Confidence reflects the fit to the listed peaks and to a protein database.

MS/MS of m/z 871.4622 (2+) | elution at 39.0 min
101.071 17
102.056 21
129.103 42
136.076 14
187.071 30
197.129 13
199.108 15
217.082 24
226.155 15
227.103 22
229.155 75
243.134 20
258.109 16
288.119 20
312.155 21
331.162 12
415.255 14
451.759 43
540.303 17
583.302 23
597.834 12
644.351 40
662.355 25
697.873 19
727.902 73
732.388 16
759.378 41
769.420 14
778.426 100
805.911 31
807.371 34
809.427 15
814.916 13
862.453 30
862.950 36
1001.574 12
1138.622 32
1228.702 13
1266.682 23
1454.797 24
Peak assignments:
mz,ion
732.388,y6+
1001.574,y8+
1228.702,y10+
1454.797,y12+
727.902,y12++
778.426,y13++
187.071,b2+
288.119,b3+
1138.622,b10+
1266.682,b11+
697.873,b12++
805.911,b14++
243.134,y2-H2O+
769.420,y13-H2O++
862.453,precursor-H2O++
862.950,precursor-NH3++
199.108,internal TP
217.082,internal DT
227.103,internal PE
101.071,immonium Q
102.056,immonium E
Candidate peptides:
#1 ADTPENLRLKQQSEL | confident
Formula: C73H124N22O27 | Monoisotopic mass: 1740.9006 Da | Share of listed intensity explained: 55% | Bond coverage: 9 of 14 | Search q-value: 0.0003 | Measured neutral mass: 1740.910 Da

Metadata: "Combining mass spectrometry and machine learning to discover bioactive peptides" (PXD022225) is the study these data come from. The material is from Mus musculus. Sample details: material: brain; strain: C57BL/KS; genotype: Lepr db/+; health: lean control; time: age 15 weeks. Undigested sample; no protease applied. Tandem mass spectra were obtained by HCD.